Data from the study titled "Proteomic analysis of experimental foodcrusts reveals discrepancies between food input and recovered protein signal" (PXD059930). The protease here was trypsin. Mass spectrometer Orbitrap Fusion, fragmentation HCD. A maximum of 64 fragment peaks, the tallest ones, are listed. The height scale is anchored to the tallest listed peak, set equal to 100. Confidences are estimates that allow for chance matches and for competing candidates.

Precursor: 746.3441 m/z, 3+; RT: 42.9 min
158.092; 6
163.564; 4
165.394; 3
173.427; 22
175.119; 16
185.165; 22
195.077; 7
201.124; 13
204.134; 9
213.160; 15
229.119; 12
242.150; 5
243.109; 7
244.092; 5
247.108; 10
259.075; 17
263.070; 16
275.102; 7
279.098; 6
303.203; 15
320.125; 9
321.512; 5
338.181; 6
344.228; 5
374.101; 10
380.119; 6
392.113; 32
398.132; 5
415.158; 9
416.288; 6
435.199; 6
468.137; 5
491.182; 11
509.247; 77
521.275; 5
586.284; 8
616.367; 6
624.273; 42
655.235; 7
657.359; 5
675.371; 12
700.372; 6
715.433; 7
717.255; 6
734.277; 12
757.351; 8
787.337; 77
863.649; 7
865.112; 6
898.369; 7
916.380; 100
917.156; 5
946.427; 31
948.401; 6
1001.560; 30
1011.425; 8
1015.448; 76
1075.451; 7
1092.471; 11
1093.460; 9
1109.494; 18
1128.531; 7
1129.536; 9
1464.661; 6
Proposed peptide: IVNQGDFGDYIVEYDGNYR
Posterior probability: 99%
PTMs: none
Chemical formula: C100H141N25O34
Calculated mass: 2236.0073 Da
Precursor error: +1.4 ppm
Matched intensity: 62%
Backbone bonds with an ion: 10 of 18
Protein match: SIEP1L protein (siep1l, Q39436)
Protein positions: 36-54
Protein's organism: Beta vulgaris
Observed mass: 2236.010 Da
Residues whose order the peaks leave open: I1-V2, N3-D9, G16-N17
Ion assignments:
158.092	y1-NH3
175.119	y1
185.165	a2
201.124	internal-VE-CO
213.160	b2
229.119	internal-VE
243.109	internal-NQ
279.098	internal-DY
320.125	internal-GDF
338.181	y2
415.158	internal-NQGD
435.199	y3-NH3
509.247	y4
624.273	y5
757.351	b7-NH3
787.337	y6
898.369	y7-H2O
916.380	y7
946.427	b9
1015.448	y8
1092.471	b10-NH3
1109.494	b10
1128.531	y9
1129.536	y9 M+1